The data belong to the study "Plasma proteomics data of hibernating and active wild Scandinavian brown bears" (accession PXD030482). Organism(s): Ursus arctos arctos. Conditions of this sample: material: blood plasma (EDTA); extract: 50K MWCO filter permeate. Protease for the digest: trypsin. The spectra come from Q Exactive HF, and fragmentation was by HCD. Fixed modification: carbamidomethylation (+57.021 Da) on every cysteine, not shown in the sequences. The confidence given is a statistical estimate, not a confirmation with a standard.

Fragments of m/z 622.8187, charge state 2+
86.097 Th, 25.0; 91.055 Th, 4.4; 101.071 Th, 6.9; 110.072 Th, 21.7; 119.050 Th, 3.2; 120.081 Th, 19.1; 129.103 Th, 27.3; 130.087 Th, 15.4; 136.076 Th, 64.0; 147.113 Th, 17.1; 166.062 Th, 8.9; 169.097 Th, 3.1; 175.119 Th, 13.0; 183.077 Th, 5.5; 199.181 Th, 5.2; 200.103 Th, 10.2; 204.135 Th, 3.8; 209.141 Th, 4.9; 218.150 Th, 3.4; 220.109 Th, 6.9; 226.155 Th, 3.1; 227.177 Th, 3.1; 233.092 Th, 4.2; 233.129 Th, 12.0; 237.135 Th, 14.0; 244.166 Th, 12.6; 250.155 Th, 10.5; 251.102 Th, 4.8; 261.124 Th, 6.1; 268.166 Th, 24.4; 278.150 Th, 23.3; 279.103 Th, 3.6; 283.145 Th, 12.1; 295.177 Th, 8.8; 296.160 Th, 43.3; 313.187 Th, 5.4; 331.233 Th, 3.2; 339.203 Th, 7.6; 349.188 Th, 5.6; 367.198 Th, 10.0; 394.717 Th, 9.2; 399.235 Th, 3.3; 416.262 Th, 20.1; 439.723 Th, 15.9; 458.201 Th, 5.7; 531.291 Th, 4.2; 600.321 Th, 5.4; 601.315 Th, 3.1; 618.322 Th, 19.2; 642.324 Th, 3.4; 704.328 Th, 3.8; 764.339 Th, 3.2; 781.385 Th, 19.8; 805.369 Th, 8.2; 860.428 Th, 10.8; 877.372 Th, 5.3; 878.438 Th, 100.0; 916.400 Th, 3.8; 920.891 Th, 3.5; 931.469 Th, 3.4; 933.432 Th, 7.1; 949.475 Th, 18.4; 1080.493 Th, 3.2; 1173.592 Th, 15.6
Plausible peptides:
1. AQ(-nh3)LAPYSDQLR, low
Measured neutral mass: 1243.623 Da
Explained peaks:
175.119 → y_1
416.262 → y_3
531.291 → y_4
618.322 → y_5
781.385 → y_6
878.438 → y_7
439.723 → y_7++
949.475 → y_8
1173.592 → y_10
183.077 → b_2
296.160 → b_3
367.198 → b_4
399.235 → y_3-NH3
860.428 → y_7-H2O
931.469 → y_8-H2O
278.150 → b_3-H2O
349.188 → b_4-H2O
268.166 → a_3
339.203 → a_4
169.097 → internal AP
233.092 → internal YS-H2O
233.129 → internal PY-CO
251.102 → internal YS
261.124 → internal PY
704.328 → internal PYSDQL
86.097 → immonium L/I
101.071 → immonium Q
136.076 → immonium Y